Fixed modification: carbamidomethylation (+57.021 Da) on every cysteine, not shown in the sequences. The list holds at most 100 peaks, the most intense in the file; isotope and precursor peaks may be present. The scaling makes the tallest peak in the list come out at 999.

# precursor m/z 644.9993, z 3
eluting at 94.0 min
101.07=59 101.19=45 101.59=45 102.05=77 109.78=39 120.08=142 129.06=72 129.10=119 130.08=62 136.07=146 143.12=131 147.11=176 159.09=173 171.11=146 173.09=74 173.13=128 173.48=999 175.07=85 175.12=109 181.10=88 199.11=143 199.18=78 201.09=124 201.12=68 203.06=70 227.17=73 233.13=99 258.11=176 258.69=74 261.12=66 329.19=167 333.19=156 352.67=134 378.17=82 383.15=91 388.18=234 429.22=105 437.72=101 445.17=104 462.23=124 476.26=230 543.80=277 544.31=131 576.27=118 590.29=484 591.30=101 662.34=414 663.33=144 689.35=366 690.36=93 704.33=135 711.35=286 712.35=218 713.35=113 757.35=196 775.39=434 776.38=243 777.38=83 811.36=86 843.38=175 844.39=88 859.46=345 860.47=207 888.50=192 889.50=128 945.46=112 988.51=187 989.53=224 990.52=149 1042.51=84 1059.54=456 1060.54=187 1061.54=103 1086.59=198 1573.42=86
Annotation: 147.11 (y1 +K) | 333.19 (y2 +W) | 462.23 (y3 +E) | 590.29 (y5 +GA) | 689.35 (y6 +V) | 859.46 (y8 +GL) | 988.51 (y9 +E) | 1059.54 (y10 +A) | 261.12 (b2 +M(ox)L) | 576.27 (b5 +SVE) | 704.33 (b6 +Q) | 945.46 (b9 +AVA) | 129.10 (y1-H2O) | 130.08 (y1-NH3) | 1042.51 (y10-NH3) | 429.22 (b4-H2O) | 757.35 (b7-H2O) | 233.13 (a2) | 258.11 (internal AEG) | 101.07 (Imm-Q) | 102.05 (Imm-E) | 159.09 (Imm-W) | 591.30 (y5 iso1) | 690.36 (y6 iso1) | 860.47 (y8 iso1) | 1060.54 (y10 iso1)
Best candidate: M(ox)LSVEQAVAEGLVGAEWK
Match probability: 0.99
Modifications: oxidation on M1; Precursor mass error: +5.1 ppm; Share of listed intensity explained: 36%; Cleavages seen: 11 of 17; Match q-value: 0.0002; Order taken from the database: M1-L2, S3-E5, A7-V8, G11-L12, G14-A15

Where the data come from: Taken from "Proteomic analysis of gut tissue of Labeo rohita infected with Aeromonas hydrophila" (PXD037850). The biological material was derived from Labeo rohita. SDS lysis, FASP trypsin digestion, C18 tip cleanup; 1 ug peptides on Easy-nLC 1200 with Orbitrap Fusion, 120 min gradient, DDA, label-free quantification. Sample details: material: intestine tissue; treatment: vehicle (PBS injection); time: 48 hours post infection. Cleaved with trypsin. Instrument: Orbitrap Fusion; fragmentation: HCD.